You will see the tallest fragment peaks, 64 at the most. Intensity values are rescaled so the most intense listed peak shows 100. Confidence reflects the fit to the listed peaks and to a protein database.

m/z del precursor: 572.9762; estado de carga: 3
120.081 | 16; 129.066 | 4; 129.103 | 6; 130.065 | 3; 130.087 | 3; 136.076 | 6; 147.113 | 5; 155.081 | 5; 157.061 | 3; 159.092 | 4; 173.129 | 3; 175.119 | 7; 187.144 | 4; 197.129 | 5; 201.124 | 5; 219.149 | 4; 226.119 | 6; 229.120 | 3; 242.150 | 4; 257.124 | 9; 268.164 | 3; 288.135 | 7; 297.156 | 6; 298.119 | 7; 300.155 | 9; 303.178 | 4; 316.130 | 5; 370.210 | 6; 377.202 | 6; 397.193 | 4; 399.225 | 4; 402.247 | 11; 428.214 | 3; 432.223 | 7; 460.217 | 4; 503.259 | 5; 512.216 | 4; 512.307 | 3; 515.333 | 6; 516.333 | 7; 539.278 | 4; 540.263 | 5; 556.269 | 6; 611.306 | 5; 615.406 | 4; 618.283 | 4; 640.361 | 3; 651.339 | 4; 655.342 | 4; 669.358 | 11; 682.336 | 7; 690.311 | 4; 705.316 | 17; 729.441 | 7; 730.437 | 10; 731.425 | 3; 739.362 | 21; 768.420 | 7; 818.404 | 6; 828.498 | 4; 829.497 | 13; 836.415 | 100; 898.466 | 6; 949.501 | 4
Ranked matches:
1) GAQIADIVLPGAAYTEK (confidence 0.99)
Mods: none; Molecular formula: C77H125N19O25; Theoretical neutral mass: 1715.9094 Da; Precursor mass error: -1.5 ppm; Bond coverage: 13 of 16; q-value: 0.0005; From protein: NADH-ubiquinone oxidoreductase 78 kDa subunit, mitochondrial (SMACR_02450, A0A8S8ZSA0); Location: 580-596; Organism: Sordaria macrospora; Residues the ladder does not order: G1-A2, A5-D6, T15-E16
Fragment assignments:
120.081 | 16 [none]; 129.066 | 4 [b2+]; 129.103 | 6 [y1-H2O+]; 130.065 | 3 [none]; 130.087 | 3 [y1-NH3+]; 136.076 | 6 [immonium Y]; 147.113 | 5 [y1+]; 155.081 | 5 [int. PG]; 157.061 | 3 [none]; 159.092 | 4 [none]; 173.129 | 3 [none]; 175.119 | 7 [none]; 187.144 | 4 [none]; 197.129 | 5 [none]; 201.124 | 5 [int. DI-CO]; 219.149 | 4 [none]; 226.119 | 6 [int. PGA]; 229.120 | 3 [int. DI]; 242.150 | 4 [int. QI]; 257.124 | 9 [b3+]; 268.164 | 3 [int. LPG]; 288.135 | 7 [none]; 297.156 | 6 [y5-H2O++]; 298.119 | 7 [none]; 300.155 | 9 [int. IAD]; 303.178 | 4 [none]; 316.130 | 5 [none]; 370.210 | 6 [b4+]; 377.202 | 6 [y3+]; 397.193 | 4 [none]; 399.225 | 4 [int. ADIV]; 402.247 | 11 [none]; 428.214 | 3 [int. QIAD]; 432.223 | 7 [none]; 460.217 | 4 [int. PGAAY]; 503.259 | 5 [none]; 512.216 | 4 [none]; 512.307 | 3 [none]; 515.333 | 6 [none]; 516.333 | 7 [none]; 539.278 | 4 [none]; 540.263 | 5 [y4+]; 556.269 | 6 [b6+]; 611.306 | 5 [y5+]; 615.406 | 4 [none]; 618.283 | 4 [none]; 640.361 | 3 [none]; 651.339 | 4 [b7-H2O+]; 655.342 | 4 [none]; 669.358 | 11 [b7+]; 682.336 | 7 [y6+]; 690.311 | 4 [none]; 705.316 | 17 [none]; 729.441 | 7 [none]; 730.437 | 10 [none]; 731.425 | 3 [none]; 739.362 | 21 [y7+]; 768.420 | 7 [b8+]; 818.404 | 6 [y8-H2O+]; 828.498 | 4 [none]; 829.497 | 13 [none]; 836.415 | 100 [y8+]; 898.466 | 6 [none]; 949.501 | 4 [y9+]

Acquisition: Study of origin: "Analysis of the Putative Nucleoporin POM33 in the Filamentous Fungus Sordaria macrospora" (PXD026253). The sample is from Sordaria macrospora. The study asks which proteins interact with the putative nucleoporin POM33 in Sordaria macrospora, and whether it anchors the STRIPAK complex. TagRFP-T pulldowns from a POM33-TagRFP-T complemented deletion strain were compared with a free TagRFP-T control strain, with three biological replicates in two independent experiments, followed by label-free quantification. Recorded for this sample: material: mycelium; medium: biomalt maize medium (BMM), liquid; time: 3 days growth; extract: anti-TagRFP-T pulldown, in-gel tryptic digest. The protein sample was treated with trypsin for digestion. The peptides were measured on Q Exactive HF. Multiply charged fragments may be listed at their singly charged m/z, since the data were charge-deconvoluted.